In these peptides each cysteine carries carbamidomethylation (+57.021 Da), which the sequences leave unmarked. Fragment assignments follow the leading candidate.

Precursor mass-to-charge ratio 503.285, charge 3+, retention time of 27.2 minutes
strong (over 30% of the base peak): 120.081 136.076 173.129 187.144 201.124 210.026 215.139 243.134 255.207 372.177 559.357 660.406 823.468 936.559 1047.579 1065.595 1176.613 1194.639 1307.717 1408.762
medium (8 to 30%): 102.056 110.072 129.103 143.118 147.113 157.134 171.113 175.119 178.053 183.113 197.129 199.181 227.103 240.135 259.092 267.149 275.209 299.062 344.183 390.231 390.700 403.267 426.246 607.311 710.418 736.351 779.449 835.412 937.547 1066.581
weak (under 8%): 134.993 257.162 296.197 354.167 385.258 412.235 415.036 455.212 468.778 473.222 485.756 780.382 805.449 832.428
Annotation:
102.056 → E immonium
129.103 → y1-H2O
136.076 → Y immonium
147.113 → y1
173.129 → a2
183.113 → b2-H2O
187.144 → int(TL-CO)
197.129 → int(TL-H2O)
201.124 → b2
215.139 → int(TL)
243.134 → int(LE)
257.162 → int(QK)
259.092 → int(EE)
275.209 → y2
296.197 → b3-H2O
344.183 → int(TLE)
354.167 → int(LEE-H2O)
372.177 → int(LEE)
385.258 → y3-H2O
403.267 → y3
412.235 → y7(2+)
468.778 → y8(2+)
473.222 → int(TLEE)
559.357 → y5
660.406 → y6
805.449 → y7-H2O
823.468 → y7
936.559 → y8
1047.579 → y9-H2O
1065.595 → y9
1194.639 → y10
1307.717 → y11
1408.762 → y12
Likeliest peptide: VTLEELYTGVQKK [secure, 99%]
PTMs: none
Molecular formula: C68H114N16O22
Monoisotopic mass: 1506.8294 Da
Cleavages seen: 11 of 12
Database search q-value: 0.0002
Species: Acanthamoeba castellanii

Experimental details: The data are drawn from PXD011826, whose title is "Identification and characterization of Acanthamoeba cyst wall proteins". The sample was sourced from Acanthamoeba castellanii str. Neff. The sample: strain: Neff; material: purified mature cyst walls. Protein cleavage by trypsin.